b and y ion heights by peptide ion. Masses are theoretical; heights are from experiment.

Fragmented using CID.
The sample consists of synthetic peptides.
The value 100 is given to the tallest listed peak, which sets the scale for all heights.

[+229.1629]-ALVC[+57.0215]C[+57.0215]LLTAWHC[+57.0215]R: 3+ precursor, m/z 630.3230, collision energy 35
1. 236.608[3] "y3++"
2. 301.207[5] "b1"
3. 329.648[12] "y4++"
4. 335.150[17] "y2"
5. 365.166[6] "y5++"
6. 414.291[24] "b2"
7. 415.690[14] "y6++"
8. 472.209[50] "y3"
9. 513.360[35] "b3"
10. 528.774[6] "y8++"
11. 608.789[36] "y9++"
12. 658.288[68] "y4"
13. 673.390[21] "b4"
14. 688.805[6] "y10++"
15. 729.325[53] "y5"
16. 738.339[2] "y11++"
17. 777.910[11] "b11++"
18. 794.881[2] "y12++"
19. 830.373[100] "y6"
20. 833.421[47] "b5"
21. 857.925[15] "b12++"
22. 943.457[34] "y7"
23. 946.505[41] "b6"
24. 1056.541[5] "y8"
25. 1059.589[10] "b7"
26. 1160.637[3] "b8"
27. 1216.571[2] "y9"
28. 1231.674[4] "b9"
29. 1417.753[3] "b10"

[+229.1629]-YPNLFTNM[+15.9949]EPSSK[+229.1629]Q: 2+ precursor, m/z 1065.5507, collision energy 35
1. 393.234[43] "b1"
2. 717.413[14] "b4"
3. 775.451[100] "y5"
4. 864.482[29] "b5"
5. 869.438[57] "y13++"
6. 904.494[14] "y6"
7. 965.529[14] "b6"
8. 992.516[71] "b13++"
9. 1266.620[29] "y9"
10. 1355.650[43] "b9"
11. 1413.688[29] "y10"
12. 1737.868[57] "y13"

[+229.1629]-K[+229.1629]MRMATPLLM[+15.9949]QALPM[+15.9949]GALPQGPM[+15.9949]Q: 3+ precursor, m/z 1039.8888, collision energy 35
1. 391.165[2] "y3"
2. 448.186[4] "y4"
3. 637.878[2] "b7++"
4. 673.297[30] "y6"
5. 694.420[1] "b8++"
6. 750.962[2] "b9++"
7. 786.381[5] "y7"
8. 824.479[5] "b10++"
9. 857.419[2] "y8"
10. 888.509[5] "b11++"
11. 914.440[2] "y9"
12. 924.027[17] "b12++"
13. 980.569[63] "b13++"
14. 1005.610[1] "b4"
15. 1102.613[4] "b15++"
16. 1131.124[1] "b16++"
17. 1158.528[18] "y11"
18. 1166.643[17] "b17++"
19. 1177.695[2] "b6"
20. 1223.185[100] "b18++"
21. 1271.612[3] "y12"
22. 1335.740[18] "b20++"
23. 1342.649[1] "y13"
24. 1364.251[10] "b21++"
25. 1387.832[6] "b8"

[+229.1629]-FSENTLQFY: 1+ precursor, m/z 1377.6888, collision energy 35
1. 464.271[7] "b2"
2. 593.313[23] "b3"
3. 707.356[29] "b4"
4. 808.404[49] "b5"
5. 921.488[54] "b6"
6. 1049.547[100] "b7"
7. 1196.615[35] "b8"

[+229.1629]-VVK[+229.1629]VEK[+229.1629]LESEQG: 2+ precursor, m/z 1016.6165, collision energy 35
1. 329.239[5] "b1"
2. 428.307[6] "b2"
3. 685.971[27] "b6++"
4. 742.513[24] "b7++"
5. 785.565[26] "b3"
6. 802.967[6] "y10++"
7. 807.034[100] "b8++"
8. 850.550[29] "b9++"
9. 852.501[10] "y11++"
10. 884.633[22] "b4"
11. 915.071[83] "b10++"
12. 979.100[68] "b11++"
13. 1019.557[3] "y7"
14. 1148.600[12] "y8"
15. 1247.668[14] "y9"
16. 1370.934[4] "b6"
17. 1484.018[2] "b7"
18. 1604.926[7] "y10"
19. 1613.061[1] "b8"
20. 1703.994[8] "y11"

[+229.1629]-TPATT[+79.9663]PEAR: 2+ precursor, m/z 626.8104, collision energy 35
1. 246.156[22] "y2"
2. 331.218[14] "b1"
3. 472.251[100] "y4"
4. 499.308[3] "b3"
5. 600.355[4] "b4"
6. 781.369[3] "b5"
7. 825.350[2] "y7"
8. 922.403[12] "y8"
9. 1007.465[8] "b7"
10. 1078.502[4] "b8"

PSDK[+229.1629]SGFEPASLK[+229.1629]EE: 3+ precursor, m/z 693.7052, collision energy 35
1. 277.103[3] "y2"
2. 300.119[6] "b3"
3. 329.192[6] "b4++"
4. 372.708[5] "b5++"
5. 374.226[2] "y4++"
6. 401.219[3] "b6++"
7. 417.742[2] "y5++"
8. 453.261[2] "y6++"
9. 474.753[8] "b7++"
10. 501.787[41] "y7++"
11. 539.274[86] "b8++"
12. 566.308[3] "y8++"
13. 587.801[12] "b9++"
14. 623.319[21] "b10++"
15. 634.361[44] "y3"
16. 639.843[8] "y9++"
17. 657.377[35] "b4"
18. 666.835[20] "b11++"
19. 668.353[10] "y10++"
20. 711.869[2] "y11++"
21. 723.377[10] "b12++"
22. 744.409[8] "b5"
23. 747.445[20] "y4"
24. 801.430[7] "b6"
25. 834.477[50] "y5"
26. 890.498[9] "y12++"
27. 902.006[5] "b13++"
28. 905.514[13] "y6"
29. 948.499[23] "b7"
30. 966.528[2] "b14++"
31. 991.528[7] "y14++"
32. 1002.567[100] "y7"
33. 1077.541[54] "b8"
34. 1131.609[10] "y8"
35. 1278.678[2] "y9"
36. 1335.699[1] "y10"

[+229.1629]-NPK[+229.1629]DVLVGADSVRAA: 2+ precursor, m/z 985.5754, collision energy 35
1. 344.213[11] "b1"
2. 345.182[2] "y7++"
3. 416.262[1] "y4"
4. 441.266[1] "b2"
5. 503.294[53] "y5"
6. 612.889[4] "b7++"
7. 618.321[4] "y6"
8. 641.400[4] "b8++"
9. 676.919[2] "b9++"
10. 689.358[3] "y7"
11. 734.432[14] "b10++"
12. 746.379[21] "y8"
13. 765.446[2] "y13++"
14. 777.948[9] "b11++"
15. 798.524[8] "b3"
16. 813.972[100] "y14++"
17. 827.482[5] "b12++"
18. 845.448[11] "y9"
19. 905.533[32] "b13++"
20. 913.551[93] "b4"
21. 941.052[19] "b14++"
22. 958.532[12] "y10"
23. 1012.619[13] "b5"
24. 1057.600[79] "y11"
25. 1125.703[21] "b6"
26. 1172.627[10] "y12"
27. 1224.772[21] "b7"
28. 1281.793[4] "b8"
29. 1352.830[4] "b9"
30. 1467.857[48] "b10"
31. 1529.885[1] "y13"
32. 1554.889[2] "b11"
33. 1626.938[24] "y14"
34. 1653.958[1] "b12"

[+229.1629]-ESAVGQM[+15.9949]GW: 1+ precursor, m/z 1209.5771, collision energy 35
1. 359.213[7] "b1"
2. 409.154[2] "y3"
3. 446.245[19] "b2"
4. 517.282[47] "b3"
5. 594.234[4] "y5"
6. 616.350[91] "b4"
7. 673.372[28] "b5"
8. 693.302[9] "y6"
9. 764.340[4] "y7"
10. 801.430[100] "b6"
11. 851.372[10] "y8"
12. 948.466[45] "b7"
13. 1005.487[33] "b8"

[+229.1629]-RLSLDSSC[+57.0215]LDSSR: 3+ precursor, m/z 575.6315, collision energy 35
1. 175.119[2] "y1"
2. 293.697[2] "b3++"
3. 349.183[32] "y3"
4. 350.239[6] "b4++"
5. 369.166[2] "y6++"
6. 407.753[100] "b5++"
7. 451.269[4] "b6++"
8. 464.210[8] "y4"
9. 494.785[4] "b7++"
10. 631.342[5] "b9++"
11. 688.856[56] "b10++"
12. 732.372[5] "b11++"
13. 737.325[5] "y6"
14. 775.888[6] "b12++"
15. 814.498[2] "b5"
16. 824.357[3] "y7"
17. 911.389[26] "y8"
18. 1026.416[1] "y9"